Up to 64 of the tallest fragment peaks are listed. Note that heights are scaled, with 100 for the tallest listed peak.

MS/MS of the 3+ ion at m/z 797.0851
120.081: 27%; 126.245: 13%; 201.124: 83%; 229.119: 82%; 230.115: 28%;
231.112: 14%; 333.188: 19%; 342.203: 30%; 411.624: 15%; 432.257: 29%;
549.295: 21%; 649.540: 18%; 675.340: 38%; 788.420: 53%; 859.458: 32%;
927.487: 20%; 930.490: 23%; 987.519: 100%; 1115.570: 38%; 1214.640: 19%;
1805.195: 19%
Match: DLLSANAEIFTVQGAALNEVASR
Confidence: almost certain
Mods: none; Molecular formula: C103H169N29O36; Mass error: +2.1 ppm; Intensity explained: 85%; Bond coverage: 12 of 22; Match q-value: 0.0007; Protein match: Malate dehydrogenase 1 (mdh1, Q2T7J2); Protein positions: 101-123; Protein's organism: Burkholderia thailandensis; Observed mass: 2388.233 Da; Order not fixed by the main ion series: D1-L2, S4-I9, F10-T11, N18-E19, A21-R23
Peak identities:
| m/z | ion |
|---|---|
| 120.081 | F immonium |
| 201.124 | a2 |
| 229.119 | b2 |
| 333.188 | y3 |
| 342.203 | b3 |
| 432.257 | y4 |
| 549.295 | y11-18^2 |
| 675.340 | y6 |
| 788.420 | y7 |
| 859.458 | y8 |
| 927.487 | b9 |
| 930.490 | y9 |
| 987.519 | y10 |
| 1115.570 | y11 |
| 1214.640 | y12 |

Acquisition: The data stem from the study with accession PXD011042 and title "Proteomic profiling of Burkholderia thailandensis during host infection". The study's record names Homo sapiens and Burkholderia thailandensis. The digesting enzyme was trypsin. Instrument = Q Exactive.